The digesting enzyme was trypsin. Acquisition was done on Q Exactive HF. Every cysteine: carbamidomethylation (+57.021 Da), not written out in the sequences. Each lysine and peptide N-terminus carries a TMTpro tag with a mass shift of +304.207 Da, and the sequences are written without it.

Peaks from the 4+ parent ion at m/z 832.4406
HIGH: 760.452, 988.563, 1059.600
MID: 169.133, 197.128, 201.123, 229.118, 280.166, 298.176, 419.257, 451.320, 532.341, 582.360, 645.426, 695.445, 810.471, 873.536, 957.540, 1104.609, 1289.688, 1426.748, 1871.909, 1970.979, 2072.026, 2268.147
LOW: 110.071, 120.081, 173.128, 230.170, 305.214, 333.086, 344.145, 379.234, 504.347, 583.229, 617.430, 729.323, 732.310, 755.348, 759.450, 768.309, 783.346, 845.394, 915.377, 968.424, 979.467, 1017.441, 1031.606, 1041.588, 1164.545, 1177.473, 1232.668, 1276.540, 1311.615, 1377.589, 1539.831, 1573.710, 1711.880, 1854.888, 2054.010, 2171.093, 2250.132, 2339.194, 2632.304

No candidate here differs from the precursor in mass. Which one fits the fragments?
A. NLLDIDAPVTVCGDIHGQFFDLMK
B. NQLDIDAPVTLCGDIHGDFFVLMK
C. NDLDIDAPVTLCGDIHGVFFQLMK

Option A. The b and y ion matches total 25 for A, 5 for B and 6 for C.

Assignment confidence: high, 99%
Marked peaks:
| m/z | ion |
|---|---|
| 451.320 | y1 +K |
| 582.360 | y2 +M |
| 695.445 | y3 +L |
| 810.471 | y4 +D |
| 957.540 | y5 +F |
| 1104.609 | y6 +F |
| 1232.668 | y7 +Q |
| 1289.688 | y8 +G |
| 1426.748 | y9 +H |
| 1539.831 | y10 +I |
| 1711.880 | y12 +GD |
| 1871.909 | y13 +C |
| 1970.979 | y14 +V |
| 2072.026 | y15 +T |
| 2171.093 | y16 +V |
| 2268.147 | y17 +P |
| 2339.194 | y18 +A |
| 419.257 | b1 +N |
| 532.341 | b2 +L |
| 645.426 | b3 +L |
| 760.452 | b4 +D |
| 873.536 | b5 +I |
| 988.563 | b6 +D |
| 1059.600 | b7 +A |
| 2632.304 | b21 |
| 1854.888 | y13-NH3 |
| 2054.010 | y15-H2O |
| 2250.132 | y17-H2O |
| 1041.588 | b7-H2O |
| 504.347 | a2 |
| 617.430 | a3 |
| 1031.606 | a7 |
| 169.133 | internal-PV-CO |
| 173.128 | internal-VT-CO |
| 197.128 | internal-PV |
| 201.123 | internal-VT |
| 229.118 | internal-LD |
| 280.166 | internal-PVT-H2O |
| 298.176 | internal-PVT |
| 333.086 | internal-CGD |
| 344.145 | internal-DID |
| 110.071 | immonium H |
| 120.081 | immonium F |
| 305.214 | intact tag |